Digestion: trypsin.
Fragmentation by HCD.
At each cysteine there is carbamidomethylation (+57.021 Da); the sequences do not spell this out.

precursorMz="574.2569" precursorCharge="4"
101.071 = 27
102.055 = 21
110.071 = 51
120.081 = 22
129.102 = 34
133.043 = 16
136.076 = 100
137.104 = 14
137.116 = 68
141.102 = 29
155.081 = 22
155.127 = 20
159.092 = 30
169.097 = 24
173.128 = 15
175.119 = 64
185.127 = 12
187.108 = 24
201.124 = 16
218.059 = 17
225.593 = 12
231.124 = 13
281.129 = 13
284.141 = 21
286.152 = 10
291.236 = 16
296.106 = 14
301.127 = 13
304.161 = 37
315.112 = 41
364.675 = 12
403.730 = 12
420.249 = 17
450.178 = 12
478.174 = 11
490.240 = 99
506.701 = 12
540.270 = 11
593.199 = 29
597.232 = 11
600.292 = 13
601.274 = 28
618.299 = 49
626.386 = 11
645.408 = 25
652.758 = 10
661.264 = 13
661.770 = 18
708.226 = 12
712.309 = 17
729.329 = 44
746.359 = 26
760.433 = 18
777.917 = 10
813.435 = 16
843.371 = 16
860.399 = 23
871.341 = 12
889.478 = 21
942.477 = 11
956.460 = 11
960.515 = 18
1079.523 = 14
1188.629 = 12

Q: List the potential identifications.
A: PGCYDN[Deamidated]GKHYQINQQWER
ID confidence: confident
Other contenders: none in contention

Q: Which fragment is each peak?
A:
175.12: y(1)
304.16: y(2)
490.24: y(3)
618.30: y(4)
746.36: y(5)
860.40: y(6)
155.08: b(2)
315.11: b(3)
478.17: b(4)
593.20: b(5)
708.23: b(6)
597.23: b(10)^2+
661.26: b(11)^2+
286.15: y(2)-H2O
600.29: y(4)-H2O
601.27: y(4)-NH3
729.33: y(5)-NH3
364.68: y(5)-H2O^2+
843.37: y(6)-NH3
956.46: y(7)-NH3
506.70: b(9)-H2O^2+
652.76: b(11)-NH3^2+
450.18: a(4)
218.06: GC internal
301.13: HY internal
101.07: Imm-Q
102.06: Imm-E
110.07: Imm-H
133.04: Imm-C(cam)
136.08: Imm-Y
159.09: Imm-W
661.77: b(11)^2+ 13C

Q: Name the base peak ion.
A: Peak at m/z 136.076, assigned Imm-Y: the immonium ion of tyrosine.

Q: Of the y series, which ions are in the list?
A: y1, y2, y3, y4, y5 and y6.

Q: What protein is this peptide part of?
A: Fibronectin (FN1, P02751), residues 50 to 67.

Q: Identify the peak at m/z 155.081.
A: The m/z 155.081 peak is b(2), meaning the first 2 residues (PG), charge 1+.